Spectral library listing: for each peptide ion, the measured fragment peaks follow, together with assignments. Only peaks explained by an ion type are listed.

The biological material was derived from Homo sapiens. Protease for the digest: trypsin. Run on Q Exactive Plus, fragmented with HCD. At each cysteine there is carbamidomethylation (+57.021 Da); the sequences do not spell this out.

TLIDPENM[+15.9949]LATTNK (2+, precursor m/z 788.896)
(102.055,123) = imm(E)
(129.102,999) = y1-H2O
(130.086,149) = y1-NH3
(147.113,353) = y1
(187.144,905) = a2
(197.129,64) = b2-H2O
(215.139,724) = b2
(463.251,100) = y4
(534.289,119) = y5
(567.777,219) = y10^2
(908.451,126) = y8
(1070.550,199) = y10-CH4SO
(1134.554,242) = y10
(1185.578,118) = y11-CH4SO
(1249.581,104) = y11
(1298.657,62) = y12-CH4SO
Confidence in the match: good, 90%

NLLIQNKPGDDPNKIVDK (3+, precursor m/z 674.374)
(101.071,118) = imm(Q)
(129.103,612) = y1-H2O
(130.087,140) = y1-NH3
(147.113,233) = y1
(200.140,999) = a2
(228.135,515) = b2
(313.225,51) = a3
(341.219,389) = b3
(355.234,57) = int LIQ
(356.192,53) = int IQN
(361.208,136) = y3
(407.246,100) = y7^2
(453.285,67) = int PNKI
(474.295,79) = y4
(599.313,60) = y11^2
(663.365,58) = y12^2
(667.381,52) = int PNKIVD
(774.420,52) = b14^2
(775.412,103) = y14-H2O^2
(775.896,174) = y14-NH3^2
(784.401,53) = y14^2
(813.485,293) = y7
(832.448,48) = y15-NH3^2
(840.953,152) = y15^2
(897.505,364) = y16^2
(928.510,80) = y8
(1197.613,391) = y11
Confidence in the match: firm, 99%

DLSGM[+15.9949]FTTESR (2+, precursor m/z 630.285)
(102.055,37) = imm(E)
(112.087,23) = imm(R-NH3)
(120.081,320) = imm(F)
(145.061,20) = int SG
(158.092,28) = y1-NH3
(175.119,144) = y1
(201.124,999) = a2
(205.064,34) = int GM[+15.9949]
(229.118,251) = b2
(231.097,20) = int TE
(245.127,65) = y2-NH3
(249.124,41) = int FT
(262.151,231) = y2
(292.097,73) = int SGM[+15.9949]
(316.152,33) = b3
(355.162,55) = b4-H2O
(391.197,54) = y3
(492.242,173) = y4
(507.224,23) = y9-H2O^2
(575.273,25) = y5-H2O
(593.290,319) = y5
(722.347,37) = y6-H2O
(740.357,474) = y6
(823.395,68) = y7-CH4SO
(880.417,231) = y8-CH4SO
(944.415,87) = y8
(967.449,336) = y9-CH4SO
(1031.444,131) = y9
Confidence in the match: firm, 99%

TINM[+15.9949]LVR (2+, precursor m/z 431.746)
(112.087,15) = imm(R-NH3)
(158.092,19) = y1-NH3
(175.119,185) = y1
(187.144,999) = a2
(197.129,11) = b2-H2O
(215.139,81) = b2
(257.161,12) = y2-NH3
(274.188,52) = y2
(311.172,29) = b3-H2O
(370.245,13) = y3-NH3
(375.171,20) = int INM[+15.9949]
(387.272,64) = y3
(470.310,54) = y4-CH4SO
(534.307,48) = y4
(584.352,718) = y5-CH4SO
(631.326,31) = y5-NH3
(648.350,294) = y5
(697.434,31) = y6-CH4SO
Confidence in the match: firm, 99%

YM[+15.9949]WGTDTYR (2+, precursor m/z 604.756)
(112.087,43) = imm(R-NH3)
(136.076,890) = imm(Y)
(158.092,74) = y1-NH3
(159.092,134) = imm(W)
(175.119,326) = y1
(247.108,184) = b2-CH4SO
(311.106,203) = b2
(321.157,33) = y2-NH3
(338.182,70) = y2
(433.185,33) = b3-CH4SO
(439.230,242) = y3
(460.182,28) = int WGTD
(537.229,29) = y4-NH3
(554.256,60) = y4
(572.755,63) = precursor-CH4SO^2
(655.304,90) = y5
(694.314,41) = y6-H2O
(712.325,484) = y6
(880.394,66) = y7-H2O
(881.381,91) = y7-NH3
(898.405,999) = y7
(981.447,63) = y8-CH4SO
(1045.444,33) = y8
Confidence in the match: firm, 99%